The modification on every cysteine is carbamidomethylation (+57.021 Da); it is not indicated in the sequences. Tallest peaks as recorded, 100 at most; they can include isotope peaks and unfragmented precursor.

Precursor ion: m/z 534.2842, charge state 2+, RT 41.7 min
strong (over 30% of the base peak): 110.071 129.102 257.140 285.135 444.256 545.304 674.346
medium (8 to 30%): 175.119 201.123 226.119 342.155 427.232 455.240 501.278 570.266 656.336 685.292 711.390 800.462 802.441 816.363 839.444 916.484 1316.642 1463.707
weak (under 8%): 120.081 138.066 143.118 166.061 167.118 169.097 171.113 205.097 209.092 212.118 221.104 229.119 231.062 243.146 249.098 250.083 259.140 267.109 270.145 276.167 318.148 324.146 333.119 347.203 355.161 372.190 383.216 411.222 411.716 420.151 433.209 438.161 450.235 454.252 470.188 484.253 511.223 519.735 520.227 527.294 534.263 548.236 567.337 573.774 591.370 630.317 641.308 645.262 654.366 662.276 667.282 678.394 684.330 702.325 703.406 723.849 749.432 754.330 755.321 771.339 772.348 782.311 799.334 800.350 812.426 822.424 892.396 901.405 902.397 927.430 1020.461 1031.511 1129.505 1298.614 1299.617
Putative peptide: DIQGSIAHAR [95%]
Modifications: none
Monoisotopic mass: 1066.5520 Da
Intensity explained: 18%
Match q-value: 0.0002
Cleavage: one end was not made by the enzyme
Order not shown by the fragments: D1-I2, H8-A9
What each peak is: 110.071 imm(H) | 175.119 y1 | 201.123 a2 | 229.119 b2 | 383.216 y3 | 411.222 y8-H2O++ | 454.252 y4 | 567.337 y5 | 654.366 y6 | 711.390 y7 | 839.444 y8

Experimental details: Digest: trypsin. Mass spectrometer used: Orbitrap Exploris 480.